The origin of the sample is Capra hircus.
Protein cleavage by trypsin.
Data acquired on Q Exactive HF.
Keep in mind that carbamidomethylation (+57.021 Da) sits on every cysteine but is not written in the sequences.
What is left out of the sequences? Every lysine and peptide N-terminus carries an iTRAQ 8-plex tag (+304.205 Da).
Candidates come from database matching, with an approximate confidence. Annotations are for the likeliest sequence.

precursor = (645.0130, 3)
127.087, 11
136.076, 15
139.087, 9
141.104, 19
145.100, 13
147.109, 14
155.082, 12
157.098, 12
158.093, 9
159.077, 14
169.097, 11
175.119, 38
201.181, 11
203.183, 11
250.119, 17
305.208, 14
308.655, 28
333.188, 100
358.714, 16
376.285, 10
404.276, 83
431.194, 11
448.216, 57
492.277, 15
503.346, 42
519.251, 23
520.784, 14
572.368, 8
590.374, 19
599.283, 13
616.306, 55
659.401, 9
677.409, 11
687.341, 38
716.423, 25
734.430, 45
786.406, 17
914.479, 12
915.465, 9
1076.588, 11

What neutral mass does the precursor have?
By the relation M = (m/z − 1.00728) × 3, M is 1932.017 Da.

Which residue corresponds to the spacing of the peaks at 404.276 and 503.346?
Observed difference: 99.070. Matching residue: valine (V). Residue mass: 99.068.

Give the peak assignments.
175.119 is y1, 333.188 is y3, 448.216 is y4, 519.251 is y5, 616.306 is y6, 308.655 is y6²⁺, 687.341 is y7, 786.406 is y8, 914.479 is y10, 404.276 is b1, 503.346 is b2, 590.374 is b3, 677.409 is b4, 734.430 is b5, 1076.588 is b9, 158.093 is y1-NH3, 431.194 is y4-NH3, 599.283 is y6-NH3, 572.368 is b3-H2O, 659.401 is b4-H2O, 716.423 is b5-H2O, 376.285 is a1, 127.087 is int GP-CO, 155.082 is int GP, 159.077 is int TG, 169.097 is int AP

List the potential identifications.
{"VVSSGPSTGAVAPAN[Deamidated]SAR": "secure"}